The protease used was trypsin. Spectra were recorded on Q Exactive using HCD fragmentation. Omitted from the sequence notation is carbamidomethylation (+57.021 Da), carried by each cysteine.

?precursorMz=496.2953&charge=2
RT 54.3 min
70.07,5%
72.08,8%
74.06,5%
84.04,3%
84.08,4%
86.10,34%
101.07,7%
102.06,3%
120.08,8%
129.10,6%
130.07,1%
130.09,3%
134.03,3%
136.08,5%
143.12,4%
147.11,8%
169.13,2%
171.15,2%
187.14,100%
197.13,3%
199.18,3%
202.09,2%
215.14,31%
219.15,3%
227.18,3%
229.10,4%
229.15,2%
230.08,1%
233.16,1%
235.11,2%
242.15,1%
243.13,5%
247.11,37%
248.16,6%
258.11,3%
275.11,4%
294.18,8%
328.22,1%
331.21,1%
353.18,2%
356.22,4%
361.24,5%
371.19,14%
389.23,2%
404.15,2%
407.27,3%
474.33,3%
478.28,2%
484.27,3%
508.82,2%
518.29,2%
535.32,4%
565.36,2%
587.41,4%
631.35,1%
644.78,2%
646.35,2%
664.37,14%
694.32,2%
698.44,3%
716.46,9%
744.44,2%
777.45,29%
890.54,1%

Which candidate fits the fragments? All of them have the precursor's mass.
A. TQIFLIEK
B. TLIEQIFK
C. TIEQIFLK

The answer is B, TLIEQIFK. Looking at matched b and y ions, we get 2 for A, 10 for B and 6 for C.

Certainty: almost certain, 99%
Ions assigned: a1 74.06 | imm E-H2O 84.04 | imm K-NH3 84.08 | imm L/I 86.10 | imm Q 101.07 | imm E 102.06 | imm F 120.08 | y1-H2O 129.10 | y1-NH3 130.09 | y1 147.11 | a2 187.14 | b2-H2O 197.13 | internal LI-CO 199.18 | b2 215.14 | internal LI 227.18 | internal QI 242.15 | internal IE 243.13 | internal EQ 258.11 | y2 294.18 | b3 328.22 | internal IEQ-H2O 353.18 | internal LIE 356.22 | internal IEQ 371.19 | y6 2+ 389.23 | y3 407.27 | internal LIEQ 484.27 | y4 535.32 | y5-H2O 646.35 | y5 664.37 | y6 777.45 | y7 890.54